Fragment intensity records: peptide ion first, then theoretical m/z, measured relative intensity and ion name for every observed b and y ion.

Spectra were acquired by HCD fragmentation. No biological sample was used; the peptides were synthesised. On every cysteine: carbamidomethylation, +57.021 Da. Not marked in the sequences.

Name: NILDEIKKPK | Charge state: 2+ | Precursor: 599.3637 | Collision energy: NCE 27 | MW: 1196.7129
Peak	mass	Relative	assignment
1	147.1128	30	y1
2	228.1343	700	b2
3	244.1656	410	y2
4	341.2183	180	b3
5	371.7447	10	y6(2+)
6	372.2605	250	y3
7	429.2582	40	y7(2+)
8	456.2453	70	b4
9	485.8002	630	y8(2+)
10	500.3555	110	y4
11	526.3110	20	b9(2+)
12	542.3422	140	y9(2+)
13	585.2878	150	b5
14	613.4396	120	y5
15	698.3719	110	b6
16	742.4822	160	y6
17	826.4669	20	b7
18	857.5091	550	y7
19	954.5618	250	b8
20	970.5931	1000	y8

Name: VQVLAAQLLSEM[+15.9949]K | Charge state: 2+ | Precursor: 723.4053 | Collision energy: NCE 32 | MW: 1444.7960
Peak	mass	Relative	assignment
1	147.1128	20	y1
2	228.1343	1000	b2
3	294.1482	100	y2
4	327.2027	380	b3
5	423.1908	30	y3
6	440.2867	40	b4
7	510.2228	240	y4
8	511.3239	30	b5
9	582.3610	20	b6
10	623.3069	110	y5
11	710.4196	10	b7
12	736.3909	90	y6
13	823.5036	20	b8
14	864.4495	60	y7
15	935.4866	170	y8
16	1006.5237	210	y9
17	1119.6078	210	y10
18	1218.6763	170	y11

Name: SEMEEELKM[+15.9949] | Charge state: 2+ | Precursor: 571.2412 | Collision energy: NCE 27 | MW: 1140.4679
Peak	mass	Relative	assignment
1	166.0532	260	y1
2	217.0819	1000	b2
3	294.1482	350	y2
4	348.1224	140	b3
5	407.2323	200	y3
6	463.2039	330	y7(2+)
7	477.1650	80	b4
8	536.2748	180	y4
9	606.2076	40	b5
10	665.3174	460	y5
11	735.2502	60	b6
12	794.3600	530	y6
13	848.3342	40	b7
14	925.4005	770	y7